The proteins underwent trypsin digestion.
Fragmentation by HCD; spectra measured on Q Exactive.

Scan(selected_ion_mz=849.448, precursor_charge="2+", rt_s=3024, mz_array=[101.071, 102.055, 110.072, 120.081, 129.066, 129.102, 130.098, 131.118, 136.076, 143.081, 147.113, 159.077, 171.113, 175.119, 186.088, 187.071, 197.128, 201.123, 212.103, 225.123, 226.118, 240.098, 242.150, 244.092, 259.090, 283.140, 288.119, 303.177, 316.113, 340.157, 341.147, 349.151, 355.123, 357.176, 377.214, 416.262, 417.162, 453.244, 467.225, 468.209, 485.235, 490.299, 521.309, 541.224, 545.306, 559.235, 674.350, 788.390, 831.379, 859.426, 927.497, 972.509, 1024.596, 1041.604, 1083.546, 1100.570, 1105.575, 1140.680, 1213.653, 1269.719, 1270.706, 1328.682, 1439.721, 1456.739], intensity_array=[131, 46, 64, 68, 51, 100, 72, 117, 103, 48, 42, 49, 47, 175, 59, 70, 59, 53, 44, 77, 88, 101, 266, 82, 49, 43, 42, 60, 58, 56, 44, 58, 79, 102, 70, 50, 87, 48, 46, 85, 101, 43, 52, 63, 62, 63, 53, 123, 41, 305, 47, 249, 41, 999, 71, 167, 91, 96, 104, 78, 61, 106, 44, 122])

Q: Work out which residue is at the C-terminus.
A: Arginine (R).

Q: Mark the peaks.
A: {"y1": 175.12, "y2": 303.18, "y3": 416.26, "y4": 545.31, "y5": 674.35, "y6": 788.39, "y7": 859.43, "y8": 972.51, "y9": 1100.57, "y10": 1213.65, "y11": 1328.68, "y12": 1456.74, "b2": 242.15, "b4": 485.24, "y9-NH3": 1083.55, "y12-NH3": 1439.72, "b2-NH3": 225.12, "b4-H2O": 467.23, "b4-NH3": 468.21, "int. QDL": 357.18, "imm. Q": 101.07, "imm. E": 102.06}

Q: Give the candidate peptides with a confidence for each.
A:
- LQQDLQLANEEIQR [99%]

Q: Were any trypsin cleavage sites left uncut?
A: No site was missed.

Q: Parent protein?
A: c-Myc-binding protein homolog (CG17202, Q9VG76), residues 62 to 75.